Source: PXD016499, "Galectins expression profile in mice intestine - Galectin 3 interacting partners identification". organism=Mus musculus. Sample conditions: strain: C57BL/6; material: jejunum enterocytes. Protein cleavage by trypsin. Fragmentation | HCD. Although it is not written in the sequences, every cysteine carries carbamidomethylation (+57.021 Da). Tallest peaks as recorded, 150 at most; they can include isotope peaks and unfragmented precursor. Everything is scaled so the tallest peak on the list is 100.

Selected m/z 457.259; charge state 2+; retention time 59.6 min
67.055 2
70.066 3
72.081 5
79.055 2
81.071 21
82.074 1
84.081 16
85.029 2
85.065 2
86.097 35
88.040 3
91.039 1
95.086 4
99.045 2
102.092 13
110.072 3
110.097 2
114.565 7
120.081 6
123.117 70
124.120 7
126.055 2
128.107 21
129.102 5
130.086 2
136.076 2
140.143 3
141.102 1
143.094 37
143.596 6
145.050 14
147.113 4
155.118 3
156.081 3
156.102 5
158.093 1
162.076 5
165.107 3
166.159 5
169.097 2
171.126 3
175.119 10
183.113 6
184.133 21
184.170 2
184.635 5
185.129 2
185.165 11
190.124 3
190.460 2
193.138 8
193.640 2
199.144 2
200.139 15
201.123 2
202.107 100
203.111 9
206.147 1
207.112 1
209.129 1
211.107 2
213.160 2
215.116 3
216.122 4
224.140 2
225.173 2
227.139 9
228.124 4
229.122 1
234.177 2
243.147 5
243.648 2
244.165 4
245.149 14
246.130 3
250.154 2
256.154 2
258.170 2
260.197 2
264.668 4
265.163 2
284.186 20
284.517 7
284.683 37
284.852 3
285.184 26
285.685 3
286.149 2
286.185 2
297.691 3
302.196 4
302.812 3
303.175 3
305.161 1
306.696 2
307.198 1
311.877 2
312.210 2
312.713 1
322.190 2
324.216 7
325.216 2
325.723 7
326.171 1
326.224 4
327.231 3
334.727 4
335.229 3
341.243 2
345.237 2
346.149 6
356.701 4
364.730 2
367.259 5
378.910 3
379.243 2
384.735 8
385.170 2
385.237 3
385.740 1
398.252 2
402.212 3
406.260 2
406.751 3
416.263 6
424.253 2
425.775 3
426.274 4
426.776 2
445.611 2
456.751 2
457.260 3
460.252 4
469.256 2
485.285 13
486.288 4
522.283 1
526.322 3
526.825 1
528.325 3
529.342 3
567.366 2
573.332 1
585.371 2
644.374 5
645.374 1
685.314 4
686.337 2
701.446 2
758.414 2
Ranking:
1. [Acetyl]-LNDLIQR (low)
Peak assignments: 175.119 (y1), 303.175 (y2), 416.263 (y3), 529.342 (y4), 644.374 (y5), 758.414 (y6), 156.102 (b1), 385.170 (b3), 158.093 (y1-NH3), 286.149 (y2-NH3), 398.252 (y3-H2O), 128.107 (a1), 457.260 (parent(2+)), 86.097 (L/I immonium), 88.040 (D immonium), 645.374 (y5 iso1)